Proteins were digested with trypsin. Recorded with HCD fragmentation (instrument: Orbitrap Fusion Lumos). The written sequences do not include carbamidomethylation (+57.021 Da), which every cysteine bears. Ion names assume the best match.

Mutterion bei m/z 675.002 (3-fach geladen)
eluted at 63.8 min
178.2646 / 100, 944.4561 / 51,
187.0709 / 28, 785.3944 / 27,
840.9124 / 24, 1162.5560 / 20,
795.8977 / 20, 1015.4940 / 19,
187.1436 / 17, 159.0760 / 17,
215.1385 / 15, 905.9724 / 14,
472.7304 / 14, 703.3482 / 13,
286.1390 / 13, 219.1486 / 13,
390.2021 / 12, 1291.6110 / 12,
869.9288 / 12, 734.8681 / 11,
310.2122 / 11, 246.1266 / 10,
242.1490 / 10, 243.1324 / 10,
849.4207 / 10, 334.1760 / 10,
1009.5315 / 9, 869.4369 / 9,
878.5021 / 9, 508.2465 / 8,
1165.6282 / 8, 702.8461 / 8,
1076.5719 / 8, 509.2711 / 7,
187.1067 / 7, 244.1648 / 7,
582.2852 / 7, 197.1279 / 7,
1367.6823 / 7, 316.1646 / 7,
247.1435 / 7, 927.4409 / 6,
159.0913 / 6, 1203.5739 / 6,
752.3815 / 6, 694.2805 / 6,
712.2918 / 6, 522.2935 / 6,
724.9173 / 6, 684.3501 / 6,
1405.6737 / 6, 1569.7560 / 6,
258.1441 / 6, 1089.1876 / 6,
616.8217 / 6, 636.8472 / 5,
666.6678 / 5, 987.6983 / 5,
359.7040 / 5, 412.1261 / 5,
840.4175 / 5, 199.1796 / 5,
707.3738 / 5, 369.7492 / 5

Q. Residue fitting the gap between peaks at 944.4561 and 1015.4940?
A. The gap amounts to 71.0379; the matching residue is alanine (A) at residue mass 71.0371.

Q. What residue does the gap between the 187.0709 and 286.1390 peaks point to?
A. The separation is 99.0681, consistent with valine (V) at residue mass 99.0684.

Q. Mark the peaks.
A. a(2) (159.0760), b(2) (187.0709), a(3) (258.1441), b(3) (286.1390), int. FAP (316.1646), int. VFS (334.1760), int. LEF (390.2021), y(8)++ (472.7304), y(9)++ (508.2465), y(4) (509.2711), y(12)++ (702.8461), y(13)++ (752.3815), y(14)++ (795.8977), y(15)++ (869.4369), y(8) (944.4561), y(9) (1015.4940), y(10) (1162.5560), y(11) (1291.6110)

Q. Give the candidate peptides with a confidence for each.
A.
#1 GEVFSVLEFAPSNHSFQK (near certain, 99%)

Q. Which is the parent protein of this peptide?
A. (E3-independent) E2 ubiquitin-conjugating enzyme (UBE2O, A0A096NT37, Papio anubis), residues 927 to 944.

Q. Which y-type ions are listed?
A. y4, y8, y9, y10, y11, y12, y13, y14 and y15.

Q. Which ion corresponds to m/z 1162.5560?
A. m/z 1162.5560 is y(10): the last 10 residues (FAPSNHSFQK), charge 1+.